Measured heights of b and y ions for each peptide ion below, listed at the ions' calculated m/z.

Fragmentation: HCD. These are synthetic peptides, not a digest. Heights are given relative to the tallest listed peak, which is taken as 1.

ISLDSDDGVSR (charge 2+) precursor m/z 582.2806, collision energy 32
<peaks>
175.119 / 0.070 y1
201.123 / 0.530 b2
262.151 / 0.080 y2
418.241 / 0.400 y4
429.234 / 0.020 b4
482.223 / 0.020 y9(2+)
533.268 / 0.300 y5
648.295 / 0.180 y6
735.327 / 0.720 y7
850.354 / 1.000 y8
963.438 / 0.680 y9
1050.470 / 0.820 y10
</peaks>

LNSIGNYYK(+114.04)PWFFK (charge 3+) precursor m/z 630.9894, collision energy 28
<peaks>
147.113 / 0.090 y1
228.134 / 0.320 b2
294.181 / 0.150 y2
315.166 / 0.130 b3
362.694 / 0.110 y5(2+)
441.250 / 0.130 y3
483.763 / 0.060 y6(2+)
485.272 / 0.020 b5
565.295 / 0.070 y7(2+)
599.315 / 0.020 b6
627.329 / 0.060 y4
646.827 / 0.050 y8(2+)
703.848 / 0.030 y9(2+)
724.382 / 1.000 y5
732.359 / 0.130 y10(2+)
762.378 / 0.030 b7
788.901 / 0.050 y11(2+)
832.417 / 0.140 y12(2+)
872.928 / 0.030 b13(2+)
889.438 / 0.070 y13(2+)
925.441 / 0.030 b8
966.520 / 0.210 y6
1129.583 / 0.160 y7
1292.646 / 0.060 y8
1406.689 / 0.020 y9
1463.711 / 0.060 y10
</peaks>

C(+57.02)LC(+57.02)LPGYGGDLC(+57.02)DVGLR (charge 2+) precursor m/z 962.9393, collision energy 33
<peaks>
175.119 / 0.040 y1
274.122 / 0.340 b2
345.224 / 0.060 y3
434.153 / 0.800 b3
444.293 / 0.240 y4
547.237 / 0.050 b4
559.320 / 0.030 y5
689.825 / 0.150 y13(2+)
719.350 / 0.040 y6
746.367 / 0.020 y14(2+)
832.435 / 0.170 y7
947.461 / 0.030 y8
1004.483 / 0.050 y9
1061.504 / 0.210 y10
1224.568 / 0.050 y11
1281.589 / 0.110 y12
1378.642 / 1.000 y13
1491.726 / 0.060 y14
1651.757 / 0.020 y15
</peaks>

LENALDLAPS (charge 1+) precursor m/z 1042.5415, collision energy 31
<peaks>
203.103 / 0.500 y2
243.134 / 0.300 b2
357.177 / 0.530 b3
428.214 / 1.000 b4
541.298 / 0.300 b5
656.325 / 0.670 b6
769.409 / 0.230 b7
840.446 / 0.150 b8
</peaks>

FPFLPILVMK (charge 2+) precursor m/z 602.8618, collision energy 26
<peaks>
147.113 / 0.110 y1
245.128 / 0.290 b2
278.153 / 0.060 y2
350.725 / 0.040 y6(2+)
392.197 / 0.170 b3
505.281 / 0.170 b4
529.328 / 1.000 y9(2+)
700.443 / 0.740 y6
813.527 / 0.260 y7
960.595 / 0.540 y8
1057.648 / 0.050 y9
</peaks>

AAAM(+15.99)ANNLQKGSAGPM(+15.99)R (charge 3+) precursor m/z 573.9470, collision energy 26
<peaks>
143.081 / 0.420 b2
175.119 / 0.040 y1
214.119 / 0.250 b3
238.618 / 0.020 y4(2+)
274.136 / 0.020 y5(2+)
317.652 / 0.020 y6(2+)
361.154 / 0.210 b4
410.211 / 0.040 y8(2+)
419.207 / 0.160 y3
432.191 / 0.100 b5
476.229 / 0.600 y4
515.261 / 0.260 b10(2+)
543.772 / 0.040 b11(2+)
546.234 / 0.130 b6
547.266 / 0.430 y5
587.288 / 0.060 b12(2+)
587.803 / 0.240 y11(2+)
622.806 / 0.040 b13(2+)
634.298 / 0.340 y6
644.825 / 0.300 y12(2+)
651.317 / 0.030 b14(2+)
680.344 / 0.780 y13(2+)
691.319 / 0.970 y7
753.861 / 0.550 y14(2+)
789.380 / 1.000 y15(2+)
824.898 / 0.100 y16(2+)
1174.600 / 0.020 y11
</peaks>

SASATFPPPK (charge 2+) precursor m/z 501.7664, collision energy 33
<peaks>
147.113 / 0.080 y1
159.076 / 0.310 b2
244.166 / 0.150 y2
246.108 / 0.060 b3
341.218 / 0.350 y3
438.271 / 1.000 y4
585.340 / 0.110 y5
686.387 / 0.160 y6
757.424 / 0.110 y7
844.456 / 0.270 y8
</peaks>

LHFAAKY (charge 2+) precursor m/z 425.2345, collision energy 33
<peaks>
182.081 / 1.000 y1
235.132 / 0.020 b4(2+)
251.150 / 0.550 b2
310.176 / 0.440 y2
368.692 / 0.210 y6(2+)
381.213 / 0.080 y3
398.219 / 0.190 b3
452.250 / 0.060 y4
469.256 / 0.090 b4
540.293 / 0.080 b5
599.319 / 0.140 y5
668.388 / 0.020 b6
</peaks>

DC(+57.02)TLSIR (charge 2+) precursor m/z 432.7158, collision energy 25
<peaks>
175.119 / 0.060 y1
276.065 / 0.240 b2
288.203 / 0.050 y2
375.235 / 0.300 y3
377.113 / 0.060 b3
488.319 / 0.380 y4
589.367 / 1.000 y5
</peaks>

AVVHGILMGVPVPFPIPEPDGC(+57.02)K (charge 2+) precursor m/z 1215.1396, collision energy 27
<peaks>
171.113 / 0.040 b2
364.165 / 0.130 y3
407.240 / 0.130 b4
464.262 / 0.100 b5
576.245 / 0.290 y5
577.346 / 0.370 b6
690.430 / 0.340 b7
802.340 / 0.800 y7
821.470 / 0.260 b8
878.492 / 0.270 b9
977.560 / 1.000 b10
1012.477 / 0.320 y9
1080.553 / 0.170 y20(2+)
1173.681 / 0.250 b12
1256.598 / 0.380 y11
1417.802 / 0.130 b14
1452.719 / 0.830 y13
1608.809 / 0.180 y15
1627.939 / 0.240 b16
1739.849 / 0.110 y16
1852.934 / 0.160 y17
</peaks>